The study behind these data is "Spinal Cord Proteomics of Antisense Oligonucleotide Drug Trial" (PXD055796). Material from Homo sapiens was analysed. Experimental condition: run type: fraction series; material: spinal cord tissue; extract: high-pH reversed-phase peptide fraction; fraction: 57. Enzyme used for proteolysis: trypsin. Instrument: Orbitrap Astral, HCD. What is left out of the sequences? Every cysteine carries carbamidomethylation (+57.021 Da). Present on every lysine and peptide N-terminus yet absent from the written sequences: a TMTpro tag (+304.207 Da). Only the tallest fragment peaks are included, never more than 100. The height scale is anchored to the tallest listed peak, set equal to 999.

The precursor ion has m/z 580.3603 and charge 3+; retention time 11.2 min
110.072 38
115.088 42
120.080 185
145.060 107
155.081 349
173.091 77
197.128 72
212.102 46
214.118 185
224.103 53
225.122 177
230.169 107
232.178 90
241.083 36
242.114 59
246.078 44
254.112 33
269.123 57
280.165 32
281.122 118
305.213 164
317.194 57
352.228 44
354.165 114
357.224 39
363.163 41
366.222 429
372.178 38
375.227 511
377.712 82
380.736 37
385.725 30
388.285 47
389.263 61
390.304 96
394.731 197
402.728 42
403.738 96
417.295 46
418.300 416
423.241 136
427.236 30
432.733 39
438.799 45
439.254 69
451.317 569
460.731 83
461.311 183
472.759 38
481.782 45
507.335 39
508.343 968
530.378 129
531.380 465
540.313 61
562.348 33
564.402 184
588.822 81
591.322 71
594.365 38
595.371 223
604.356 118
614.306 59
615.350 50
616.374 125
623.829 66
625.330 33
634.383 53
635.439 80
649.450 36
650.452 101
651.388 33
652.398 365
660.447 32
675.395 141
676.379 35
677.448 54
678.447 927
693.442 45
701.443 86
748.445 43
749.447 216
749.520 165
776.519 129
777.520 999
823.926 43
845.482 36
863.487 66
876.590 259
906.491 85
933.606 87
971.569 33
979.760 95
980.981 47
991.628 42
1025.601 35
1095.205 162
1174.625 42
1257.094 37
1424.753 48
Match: IIFVVGGPGSGK [almost certain]
Intensity explained: 66%; Cleavages seen: 11 of 11; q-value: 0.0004; Protein match: Adenylate kinase isoenzyme 1 (AK1, P00568); Taxon: Homo sapiens; Residues whose order the peaks leave open: none
What each peak is: {"y1": 451.317, "y2": 508.343, "y3": 595.371, "y4": 652.398, "y5": 749.447, "y5²⁺": 375.227, "y6²⁺": 403.738, "y7": 863.487, "y8²⁺": 481.782, "b1": 418.300, "b2": 531.380, "b3": 678.447, "b4": 777.520, "b5": 876.590, "b6": 933.606, "y4-H2O": 634.383, "y5-H2O²⁺": 366.222, "y6-H2O²⁺": 394.731, "y7-H2O": 845.482, "y7-H2O²⁺": 423.241, "b3-H2O": 660.447, "a1": 390.304, "a3": 650.452, "a4": 749.520, "int GS": 145.060, "int GP": 155.081, "int GGP": 212.102, "int VGG": 214.118, "int PGS-H2O": 224.103, "int PGS": 242.114, "int GGPG": 269.123, "imm. F": 120.080, "cleaved tag": 305.213}